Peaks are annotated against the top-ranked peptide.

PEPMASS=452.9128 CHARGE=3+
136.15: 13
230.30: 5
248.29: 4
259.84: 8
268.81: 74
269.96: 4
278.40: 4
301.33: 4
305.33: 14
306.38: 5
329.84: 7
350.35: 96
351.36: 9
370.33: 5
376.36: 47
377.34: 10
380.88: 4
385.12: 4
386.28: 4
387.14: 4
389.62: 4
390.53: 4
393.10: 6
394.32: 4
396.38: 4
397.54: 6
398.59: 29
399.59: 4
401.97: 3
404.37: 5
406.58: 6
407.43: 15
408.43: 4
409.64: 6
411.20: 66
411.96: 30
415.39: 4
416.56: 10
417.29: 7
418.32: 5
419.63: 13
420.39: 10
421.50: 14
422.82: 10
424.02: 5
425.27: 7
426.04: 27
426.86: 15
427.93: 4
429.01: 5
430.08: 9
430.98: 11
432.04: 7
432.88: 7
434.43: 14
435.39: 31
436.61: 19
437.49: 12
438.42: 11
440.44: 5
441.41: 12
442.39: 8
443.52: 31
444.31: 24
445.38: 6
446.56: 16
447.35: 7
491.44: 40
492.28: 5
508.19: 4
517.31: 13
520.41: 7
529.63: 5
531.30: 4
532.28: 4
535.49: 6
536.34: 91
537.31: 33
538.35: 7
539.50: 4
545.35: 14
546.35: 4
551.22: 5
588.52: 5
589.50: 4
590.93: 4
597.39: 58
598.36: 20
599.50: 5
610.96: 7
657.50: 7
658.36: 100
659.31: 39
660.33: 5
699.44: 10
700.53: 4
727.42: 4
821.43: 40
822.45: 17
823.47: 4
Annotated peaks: 376.36 = y1, 536.34 = y2, 268.81 = y2^2, 699.44 = y3, 350.35 = y3^2, 545.35 = b3, 658.36 = b4, 821.43 = b5, 411.20 = b5^2, 491.44 = b6^2, 517.31 = a3, 136.15 = immonium Y, 377.34 = y1 13C, 537.31 = y2 13C, 546.35 = b3 13C, 659.31 = b4 13C, 700.53 = y3 13C, 822.45 = b5 13C
Match: [TMT6plex]-EGEIYC[Carbamidomethyl]K[TMT6plex], strong
Modified residues: a TMT 6/10/11-plex tag on the N-terminus, carbamidomethylation on C6 and a TMT 6/10/11-plex tag on K7 | Molecular formula: C54[13C]8H99N11[15N]2O18S | Monoisotopic mass: 1355.7161 Da | Share of listed intensity explained: 48% | Bonds covered: 4 of 6 | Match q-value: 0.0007 | Protein match: Cysteine and glycine-rich protein 2 (CSRP2, Q16527) | Location: 162-168 | Precursor neutral mass: 1355.717 Da | Stretches of unproven order: E1-E3

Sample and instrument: In terms of species, the sample is from Homo sapiens. Sample details: material: GFP-trap pulldown from cultured cells; treatment: GFP-trap pull-down; method: TMT 10plex, high-pH fractionated, SPS-MS3, Proteome Discoverer result file. Proteins were digested with trypsin. Peptide fragmentation: CID. Fragments were measured at unit resolution, so match them within 0.5 m/z.